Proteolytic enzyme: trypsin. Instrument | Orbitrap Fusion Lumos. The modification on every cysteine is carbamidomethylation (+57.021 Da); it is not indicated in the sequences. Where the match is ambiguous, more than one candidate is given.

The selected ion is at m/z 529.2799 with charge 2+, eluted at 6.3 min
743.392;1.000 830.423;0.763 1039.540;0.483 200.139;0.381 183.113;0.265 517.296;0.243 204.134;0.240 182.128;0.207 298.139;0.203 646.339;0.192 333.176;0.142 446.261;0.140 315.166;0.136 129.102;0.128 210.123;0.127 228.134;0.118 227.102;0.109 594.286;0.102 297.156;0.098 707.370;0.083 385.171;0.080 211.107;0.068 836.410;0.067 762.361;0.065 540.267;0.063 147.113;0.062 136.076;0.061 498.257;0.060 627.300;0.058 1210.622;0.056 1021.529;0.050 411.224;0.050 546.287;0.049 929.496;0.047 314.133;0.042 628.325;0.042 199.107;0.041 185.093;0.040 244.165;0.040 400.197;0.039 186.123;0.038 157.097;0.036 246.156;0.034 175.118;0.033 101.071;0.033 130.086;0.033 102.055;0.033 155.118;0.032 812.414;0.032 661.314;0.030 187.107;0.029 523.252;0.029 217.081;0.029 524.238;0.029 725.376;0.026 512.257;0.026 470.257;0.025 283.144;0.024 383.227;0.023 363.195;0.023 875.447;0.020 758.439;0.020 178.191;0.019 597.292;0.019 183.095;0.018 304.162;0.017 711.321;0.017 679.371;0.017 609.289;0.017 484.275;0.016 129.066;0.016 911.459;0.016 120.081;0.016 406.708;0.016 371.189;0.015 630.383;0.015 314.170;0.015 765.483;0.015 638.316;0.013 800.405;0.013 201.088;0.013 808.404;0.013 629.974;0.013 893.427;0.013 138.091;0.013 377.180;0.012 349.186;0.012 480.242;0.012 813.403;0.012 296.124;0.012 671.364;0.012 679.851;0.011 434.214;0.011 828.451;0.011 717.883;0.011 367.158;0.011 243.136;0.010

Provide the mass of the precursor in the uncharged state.
Using (m/z − 1.00728) × 2, the mass is 1056.545 Da.

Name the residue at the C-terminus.
Lysine, written K.

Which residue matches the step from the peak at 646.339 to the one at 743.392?
That is a gap of 97.053, so it matches proline (P) (residue mass 97.053).

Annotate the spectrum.
y_1	147.113
y_2	204.134
y_3	333.176
y_4	446.261
y_5	517.296
y_6	646.339
y_7	743.392
y_8	830.423
y_9	929.496
b_2	228.134
b_3	315.166
b_7	725.376
y_1-18	129.102
y_1-17	130.086
y_2-18	186.123
y_2-17	187.107
y_6-18	628.325
y_7-18(2+)	363.195
y_8-18	812.414
y_8-17	813.403
y_8-18(2+)	406.708
b_2-18	210.123
b_2-17	211.107
b_3-18	297.156
b_3-17	298.139
b_5-18	523.252
b_5-17	524.238
b_6-18	594.286
b_7-18	707.370
b_8-18	836.410
b_9-18	893.427
a_1	101.071
a_2	200.139
SP-28 internal	157.097
SP internal	185.093
PE-28 internal	199.107
EA internal	201.088
PE internal	227.102
SPE-18 internal	296.124
SPE internal	314.133
EAL internal	314.170
ALEG internal	371.189
SPEA internal	385.171
PEAL internal	411.224
PEALE internal	540.267
immonium E	102.055

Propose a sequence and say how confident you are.
QVSPEALEGK
Confidence: 99%

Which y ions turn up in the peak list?
y1, y2, y3, y4, y5, y6, y7, y8 and y9.

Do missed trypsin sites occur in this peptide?
None.